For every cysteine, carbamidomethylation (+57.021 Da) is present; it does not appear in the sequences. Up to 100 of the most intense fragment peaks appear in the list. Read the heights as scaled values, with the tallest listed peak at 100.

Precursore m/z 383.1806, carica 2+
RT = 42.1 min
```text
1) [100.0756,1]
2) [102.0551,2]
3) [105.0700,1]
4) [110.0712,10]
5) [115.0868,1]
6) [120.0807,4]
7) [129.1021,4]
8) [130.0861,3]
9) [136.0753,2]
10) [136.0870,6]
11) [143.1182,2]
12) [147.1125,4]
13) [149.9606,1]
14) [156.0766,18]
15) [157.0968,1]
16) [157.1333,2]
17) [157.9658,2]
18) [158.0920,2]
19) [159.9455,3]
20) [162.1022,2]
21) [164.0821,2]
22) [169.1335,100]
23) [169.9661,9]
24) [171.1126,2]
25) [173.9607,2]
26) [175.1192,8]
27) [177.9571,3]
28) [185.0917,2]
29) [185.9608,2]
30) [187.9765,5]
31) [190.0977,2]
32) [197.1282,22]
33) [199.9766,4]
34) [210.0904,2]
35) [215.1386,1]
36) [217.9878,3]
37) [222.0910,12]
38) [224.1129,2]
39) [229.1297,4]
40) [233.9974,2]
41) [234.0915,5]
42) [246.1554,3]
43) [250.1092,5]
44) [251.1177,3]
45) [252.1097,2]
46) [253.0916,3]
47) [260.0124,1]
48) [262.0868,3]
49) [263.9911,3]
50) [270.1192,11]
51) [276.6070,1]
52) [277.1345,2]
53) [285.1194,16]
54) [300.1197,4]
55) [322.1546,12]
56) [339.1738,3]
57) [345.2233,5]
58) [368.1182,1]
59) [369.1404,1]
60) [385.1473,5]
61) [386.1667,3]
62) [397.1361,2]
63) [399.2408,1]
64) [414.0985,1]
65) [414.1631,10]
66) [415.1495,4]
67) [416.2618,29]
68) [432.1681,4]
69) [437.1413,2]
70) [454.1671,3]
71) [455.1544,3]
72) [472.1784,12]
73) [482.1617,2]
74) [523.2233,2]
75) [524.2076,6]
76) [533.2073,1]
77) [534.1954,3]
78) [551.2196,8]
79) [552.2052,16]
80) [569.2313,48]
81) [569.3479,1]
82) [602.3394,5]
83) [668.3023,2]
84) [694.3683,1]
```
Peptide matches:
1) PVPSDNH - confident, 99%
Modified residues: none | Molecular formula: C32H48N10O12 | Calculated mass: 764.3453 Da | Bond coverage: 6 of 6 | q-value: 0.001 | Source protein: Apolipoprotein E (APOE, P02649) | Taxon: Homo sapiens | Precursor neutral mass: 764.347 Da
Labelled peaks: 169.1335 a2 | 569.2313 y5 | 197.1282 b2 | 156.0766 y1 | 552.2052 y5-NH3 | 285.1194 y5++ | 472.1784 y4 | 270.1192 y2 | 414.1631 PSDN internal | 110.0712 imm. H | 551.2196 y5-H2O | 385.1473 y3 | 300.1197 PSD internal | 253.0916 y2-NH3 | 454.1671 y4-H2O | 455.1544 y4-NH3 | 252.1097 y2-H2O | 185.0917 PS internal | 668.3023 y6 | 276.6070 y5-NH3++ | 368.1182 y3-NH3 | 157.0968 PS-CO internal

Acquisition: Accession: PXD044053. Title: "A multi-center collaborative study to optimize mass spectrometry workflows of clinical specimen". Sample source (organism): Homo sapiens. Proteins were cut into peptides with trypsin. The experiment used HCD for fragmentation.